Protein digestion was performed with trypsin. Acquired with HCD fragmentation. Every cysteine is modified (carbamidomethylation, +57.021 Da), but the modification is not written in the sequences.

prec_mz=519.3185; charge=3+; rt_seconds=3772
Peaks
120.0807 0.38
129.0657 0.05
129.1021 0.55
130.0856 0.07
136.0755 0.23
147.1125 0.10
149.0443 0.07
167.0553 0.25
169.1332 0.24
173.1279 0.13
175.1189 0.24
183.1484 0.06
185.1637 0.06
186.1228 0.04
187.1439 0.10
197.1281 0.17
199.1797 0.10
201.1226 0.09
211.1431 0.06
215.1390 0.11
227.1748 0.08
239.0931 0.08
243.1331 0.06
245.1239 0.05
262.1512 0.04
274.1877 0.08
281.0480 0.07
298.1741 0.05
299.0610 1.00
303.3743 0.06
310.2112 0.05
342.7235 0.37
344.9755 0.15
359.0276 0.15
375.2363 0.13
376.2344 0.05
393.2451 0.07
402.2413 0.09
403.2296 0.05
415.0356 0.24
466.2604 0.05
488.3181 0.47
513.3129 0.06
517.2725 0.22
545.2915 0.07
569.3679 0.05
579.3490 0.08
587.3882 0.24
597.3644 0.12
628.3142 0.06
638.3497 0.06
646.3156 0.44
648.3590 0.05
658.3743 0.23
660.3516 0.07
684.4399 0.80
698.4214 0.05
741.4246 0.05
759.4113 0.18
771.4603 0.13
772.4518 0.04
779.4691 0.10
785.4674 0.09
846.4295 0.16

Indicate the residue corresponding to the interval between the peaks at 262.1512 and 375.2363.
Gap 113.0851: leucine or isoleucine (L/I), residue mass 113.0841.

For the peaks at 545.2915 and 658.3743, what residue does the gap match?
Subtraction gives 113.0828, which matches the residue mass of leucine or isoleucine (L/I) (113.0841).

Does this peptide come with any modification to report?
No, none.

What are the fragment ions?
684.4399: y6+
488.3181: y4+
342.7235: y6++
175.1189: y1+
587.3882: y5+
658.3743: b6+
375.2363: y3+
771.4603: b7+
545.2915: b5+
393.2451: y7++
513.3129: parent-H2O+++
310.2112: int. PVI
298.1741: int. TPV
245.1239: y2-NH3+
262.1512: y2+

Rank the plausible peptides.
* SSKELLLTPVIISR	99%